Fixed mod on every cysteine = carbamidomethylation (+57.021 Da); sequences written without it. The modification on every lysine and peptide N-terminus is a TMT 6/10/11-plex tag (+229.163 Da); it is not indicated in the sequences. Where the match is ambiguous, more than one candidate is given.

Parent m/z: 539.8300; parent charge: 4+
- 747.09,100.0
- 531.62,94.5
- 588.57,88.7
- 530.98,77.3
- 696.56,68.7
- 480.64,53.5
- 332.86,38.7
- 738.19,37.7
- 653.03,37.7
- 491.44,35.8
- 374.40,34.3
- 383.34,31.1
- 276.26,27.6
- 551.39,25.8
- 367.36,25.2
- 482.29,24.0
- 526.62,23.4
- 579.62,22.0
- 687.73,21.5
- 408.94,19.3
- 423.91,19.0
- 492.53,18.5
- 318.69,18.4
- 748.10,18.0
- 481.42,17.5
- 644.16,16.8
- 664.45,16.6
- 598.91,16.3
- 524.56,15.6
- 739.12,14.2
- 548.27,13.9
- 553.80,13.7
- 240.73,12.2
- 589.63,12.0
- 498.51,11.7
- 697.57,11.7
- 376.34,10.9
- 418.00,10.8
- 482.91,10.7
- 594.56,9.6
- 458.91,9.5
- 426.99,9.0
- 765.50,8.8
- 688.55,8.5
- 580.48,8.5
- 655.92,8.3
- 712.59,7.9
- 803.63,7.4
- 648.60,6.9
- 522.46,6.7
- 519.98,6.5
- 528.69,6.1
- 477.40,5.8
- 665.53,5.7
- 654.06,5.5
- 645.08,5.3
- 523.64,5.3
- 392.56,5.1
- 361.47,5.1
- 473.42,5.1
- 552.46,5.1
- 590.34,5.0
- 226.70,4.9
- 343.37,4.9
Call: IHALTSENTNLKK
Confidence: confident, 99%
Elemental formula: C87[13C]12H169N22[15N]3O27 | Cleavages seen: 12 of 12 | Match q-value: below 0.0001 | Source protein: Uveal autoantigen with coiled-coil domains and ankyrin repeats (UACA, Q9BZF9) | Residues: 841-853 | Species: Homo sapiens | Neutral mass: 2155.291 Da | Residues the ladder does not order: none
Fragment assignments: {"376.34": "y1", "367.36": "y2(2+)", "423.91": "y3(2+)", "531.62": "y5(2+)", "588.57": "y6(2+)", "653.03": "y7(2+)", "696.56": "y8(2+)", "747.09": "y9(2+)", "498.51": "y9(3+)", "803.63": "y10(2+)", "343.37": "b1", "240.73": "b2(2+)", "551.39": "b3", "276.26": "b3(2+)", "664.45": "b4", "332.86": "b4(2+)", "765.50": "b5", "383.34": "b5(2+)", "426.99": "b6(2+)", "491.44": "b7(2+)", "548.27": "b8(2+)", "598.91": "b9(2+)", "655.92": "b10(2+)", "712.59": "b11(2+)", "418.00": "b6-H2O(2+)", "552.46": "b3 iso1", "665.53": "b4 iso1"}

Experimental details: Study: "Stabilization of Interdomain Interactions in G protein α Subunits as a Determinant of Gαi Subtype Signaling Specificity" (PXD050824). The sample was prepared from Homo sapiens. Protease: trypsin. Acquisition details: instrument Orbitrap Fusion, fragmentation CID. Fragment masses are of low resolution, good to about 0.5 m/z.